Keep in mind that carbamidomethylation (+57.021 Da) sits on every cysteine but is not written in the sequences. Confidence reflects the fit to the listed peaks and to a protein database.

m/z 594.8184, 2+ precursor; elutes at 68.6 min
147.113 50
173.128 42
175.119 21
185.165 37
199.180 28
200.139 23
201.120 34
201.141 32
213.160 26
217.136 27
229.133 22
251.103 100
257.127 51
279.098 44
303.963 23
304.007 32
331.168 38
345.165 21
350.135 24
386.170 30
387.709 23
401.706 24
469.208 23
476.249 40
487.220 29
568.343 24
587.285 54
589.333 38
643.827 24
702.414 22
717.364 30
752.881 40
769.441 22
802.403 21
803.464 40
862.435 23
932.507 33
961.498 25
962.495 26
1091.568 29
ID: QQEITLNTNK
Chance of being right: 0.65
Alternative assignments: QQETILNTNK (prob. 0.25)
Two adjacent residues could be the other way round.
Annotation under the best match:
- y1, 147.113
- y4, 476.249
- y5, 589.333
- y7, 803.464
- y8, 932.507
- b2, 257.127
- b3, 386.170
- a2, 229.133

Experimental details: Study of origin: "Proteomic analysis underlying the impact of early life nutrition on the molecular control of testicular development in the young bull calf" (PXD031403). The sample analysed here came from Bos taurus. Sample conditions: material: testes parenchyma. Cleaved with trypsin. Recorded with HCD fragmentation (instrument: Q Exactive).